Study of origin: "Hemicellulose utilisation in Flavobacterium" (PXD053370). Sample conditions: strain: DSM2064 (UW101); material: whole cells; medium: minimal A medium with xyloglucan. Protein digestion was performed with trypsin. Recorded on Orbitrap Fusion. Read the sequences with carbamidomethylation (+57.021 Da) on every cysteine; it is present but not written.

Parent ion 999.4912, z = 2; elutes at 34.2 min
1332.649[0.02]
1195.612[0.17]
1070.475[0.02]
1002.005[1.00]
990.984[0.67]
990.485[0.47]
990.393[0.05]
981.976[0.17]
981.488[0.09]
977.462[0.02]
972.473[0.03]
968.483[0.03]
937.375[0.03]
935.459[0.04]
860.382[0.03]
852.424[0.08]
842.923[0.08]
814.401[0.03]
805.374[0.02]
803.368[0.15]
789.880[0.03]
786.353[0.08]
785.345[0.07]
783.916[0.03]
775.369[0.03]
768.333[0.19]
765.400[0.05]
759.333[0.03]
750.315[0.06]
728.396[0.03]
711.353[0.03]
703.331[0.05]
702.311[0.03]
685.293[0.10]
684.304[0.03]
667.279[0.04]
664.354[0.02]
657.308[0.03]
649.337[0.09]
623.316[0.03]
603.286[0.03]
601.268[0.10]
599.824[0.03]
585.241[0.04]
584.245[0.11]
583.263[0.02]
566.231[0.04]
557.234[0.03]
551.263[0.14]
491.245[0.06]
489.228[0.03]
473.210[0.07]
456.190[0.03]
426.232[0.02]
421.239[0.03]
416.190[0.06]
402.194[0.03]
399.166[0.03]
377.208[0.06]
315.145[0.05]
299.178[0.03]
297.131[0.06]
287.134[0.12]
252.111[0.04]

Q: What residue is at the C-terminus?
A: Residue: lysine (K).

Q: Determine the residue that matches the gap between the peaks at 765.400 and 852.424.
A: For a gap of 87.024, the match is serine (S), with residue mass 87.032.

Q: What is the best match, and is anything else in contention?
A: QWTGQTTPVFSTISSTEK [99%]

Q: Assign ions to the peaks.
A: y5 at 551.263, y6 at 664.354, y7 at 765.400, y8 at 852.424, y11 at 1195.612, y17(2+) at 935.459, b2 at 315.145, b3 at 416.190, b4 at 473.210, b5 at 601.268, b6 at 702.311, b7 at 803.368, y9-H2O(2+) at 491.245, b2-H2O at 297.131, b3-NH3 at 399.166, b4-NH3 at 456.190, b5-H2O at 583.263, b5-NH3 at 584.245, b6-H2O at 684.304, b6-NH3 at 685.293, b7-H2O at 785.345, b9-H2O at 981.488, a7 at 775.369, p-H2O(2+) at 990.485, p-NH3(2+) at 990.984, int TGQ at 287.134

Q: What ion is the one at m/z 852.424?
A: That peak, m/z 852.424, is y8: the last 8 residues (STISSTEK), charge 1+.

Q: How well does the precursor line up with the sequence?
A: The error is -3.2 ppm, given a calculated m/z of 999.4944.

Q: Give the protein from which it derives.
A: Aldehyde dehydrogenase (NU08_0214, A0A444W4F7, Flavobacterium anhuiense), residues 27 to 44; the same sequence is also encoded elsewhere (other genes: 1).

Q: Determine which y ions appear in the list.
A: y5, y6, y7, y8, y11 and y17.